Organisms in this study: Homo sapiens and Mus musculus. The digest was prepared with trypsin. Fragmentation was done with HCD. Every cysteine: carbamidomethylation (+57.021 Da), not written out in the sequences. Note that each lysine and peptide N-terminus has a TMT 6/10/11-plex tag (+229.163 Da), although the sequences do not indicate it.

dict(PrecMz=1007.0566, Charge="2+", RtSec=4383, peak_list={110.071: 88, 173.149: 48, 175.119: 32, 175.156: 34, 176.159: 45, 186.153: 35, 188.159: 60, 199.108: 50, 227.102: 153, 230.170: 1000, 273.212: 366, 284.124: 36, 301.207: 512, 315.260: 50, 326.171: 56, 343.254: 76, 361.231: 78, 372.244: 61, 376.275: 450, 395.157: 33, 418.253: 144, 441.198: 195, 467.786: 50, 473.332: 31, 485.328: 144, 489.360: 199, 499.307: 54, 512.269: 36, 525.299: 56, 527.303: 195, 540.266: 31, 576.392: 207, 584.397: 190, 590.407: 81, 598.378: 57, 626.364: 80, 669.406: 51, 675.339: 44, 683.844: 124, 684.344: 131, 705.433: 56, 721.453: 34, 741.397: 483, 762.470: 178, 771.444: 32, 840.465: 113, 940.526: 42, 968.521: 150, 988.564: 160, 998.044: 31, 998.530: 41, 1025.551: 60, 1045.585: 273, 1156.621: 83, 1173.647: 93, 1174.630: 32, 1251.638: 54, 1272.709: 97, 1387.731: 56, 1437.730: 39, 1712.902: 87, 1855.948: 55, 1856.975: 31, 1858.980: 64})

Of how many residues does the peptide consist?
Its length is 14 residues.

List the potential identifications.
APEVDVQGPEWSLK
Match probability: 0.99

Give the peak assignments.
y1 (376.28); y2 (489.36); y3 (576.39); y4 (762.47); y6 (988.56); y7 (1045.59); y8 (1173.65); y9 (1272.71); y10 (1387.73); y13 (1712.90); b1 (301.21); b3 (527.30); b4 (626.36); b5 (741.40); b6 (840.47); b7 (968.52); b8 (1025.55); b10 (1251.64); b11 (1437.73); y8-NH3 (1156.62); a1 (273.21); a3 (499.31); a4 (598.38); a7 (940.53); precursor-H2O++ (998.04); PE-CO internal (199.11); PE internal (227.10); GPE internal (284.12); PEV internal (326.17); PEVD internal (441.20); PEVDV internal (540.27); intact tag (230.17)
Probable second peptide in the scan: AAIVHNVDSDDLISM(ox)GSNDIDTLK, charge 3, m/z 1006.52; its peaks: b2 (372.24); b3 (485.33); b4 (584.40); y3 (590.41); y4 (705.43); b5 (721.45)